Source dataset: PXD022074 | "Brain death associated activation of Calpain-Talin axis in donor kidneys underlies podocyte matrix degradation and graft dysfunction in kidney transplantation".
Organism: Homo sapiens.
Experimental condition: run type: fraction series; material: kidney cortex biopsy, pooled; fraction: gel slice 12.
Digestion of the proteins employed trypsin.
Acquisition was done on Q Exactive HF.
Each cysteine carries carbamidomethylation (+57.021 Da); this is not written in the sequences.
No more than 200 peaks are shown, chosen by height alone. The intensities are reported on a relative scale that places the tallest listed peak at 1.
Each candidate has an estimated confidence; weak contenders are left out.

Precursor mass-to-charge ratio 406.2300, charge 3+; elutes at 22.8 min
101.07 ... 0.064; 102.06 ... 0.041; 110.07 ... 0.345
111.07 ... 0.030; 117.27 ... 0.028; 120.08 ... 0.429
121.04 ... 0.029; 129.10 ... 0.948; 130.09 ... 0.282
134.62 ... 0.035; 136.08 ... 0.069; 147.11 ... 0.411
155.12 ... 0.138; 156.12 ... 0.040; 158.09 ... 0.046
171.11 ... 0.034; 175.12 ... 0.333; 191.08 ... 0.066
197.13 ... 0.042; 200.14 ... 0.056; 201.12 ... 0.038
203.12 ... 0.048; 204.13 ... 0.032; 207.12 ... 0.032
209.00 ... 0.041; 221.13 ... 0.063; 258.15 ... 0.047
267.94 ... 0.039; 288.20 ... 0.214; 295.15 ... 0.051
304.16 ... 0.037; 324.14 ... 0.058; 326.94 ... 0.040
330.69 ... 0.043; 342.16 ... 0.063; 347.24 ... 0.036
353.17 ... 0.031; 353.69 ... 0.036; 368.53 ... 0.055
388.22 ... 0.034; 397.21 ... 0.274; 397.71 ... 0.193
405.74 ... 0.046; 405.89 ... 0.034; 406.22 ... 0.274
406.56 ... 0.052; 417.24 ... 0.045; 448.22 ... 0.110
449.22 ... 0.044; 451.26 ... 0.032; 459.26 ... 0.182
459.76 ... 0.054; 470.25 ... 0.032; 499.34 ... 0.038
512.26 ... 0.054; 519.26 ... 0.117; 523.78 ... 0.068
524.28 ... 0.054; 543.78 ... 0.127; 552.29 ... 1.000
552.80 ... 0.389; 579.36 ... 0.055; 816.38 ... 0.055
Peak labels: 552.29: y9²⁺, 552.80: y9²⁺ iso1, 175.12: y1, 288.20: y2, 459.26: y7²⁺, 543.78: y9-NH3²⁺, 523.78: y8²⁺, 368.53: y9³⁺, 459.76: y7²⁺ iso1, 524.28: y8²⁺ iso1, 158.09: y1-NH3, 417.24: y3, 330.69: y5²⁺, 102.06: Imm-E, 171.11: b2
Ranking:
1. LGEKERSELR (prob. 0.90)
Modified residues: none; Monoisotopic mass: 1215.6571 Da; Mass error: +9.0 ppm; Intensity explained: 34%; Bond coverage: 7 of 9; Taxon: Homo sapiens; Precursor neutral mass: 1215.668 Da; Residues whose order the peaks leave open: K4-E5, R6-S7